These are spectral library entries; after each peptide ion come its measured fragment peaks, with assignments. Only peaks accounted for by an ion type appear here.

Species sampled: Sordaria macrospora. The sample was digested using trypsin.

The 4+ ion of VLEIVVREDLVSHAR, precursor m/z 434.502
175.119 234 y1
185.165 484 a2
213.159 121 b2
215.139 487 int. LE-CO
235.626 59 y4^2
243.134 220 int. LE
246.156 63 y2
383.214 101 y3
470.246 563 y4
500.246 59 int. VRED
569.317 184 y5
682.401 109 y6
1181.639 371 y10
1280.708 999 y11
1393.787 781 y12
1504.812 176 y13-H2O
1522.828 274 y13
Confidence: 0.99

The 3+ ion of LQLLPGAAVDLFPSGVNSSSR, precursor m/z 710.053
157.097 38 int. GV
226.117 36 int. PGA
233.164 61 int. LF-CO
242.149 128 b2
261.160 25 int. LF
297.155 39 int. PGAA
355.234 112 b3
468.318 32 b4
511.250 195 int. PGAAVD
550.257 31 y5
693.426 17 b7
706.343 93 y7
764.469 37 b8
793.373 143 y8
872.413 21 y9-H2O
873.406 31 y9-NH3
890.435 999 y9
978.554 107 b10
1037.500 72 y10
Confidence: 0.99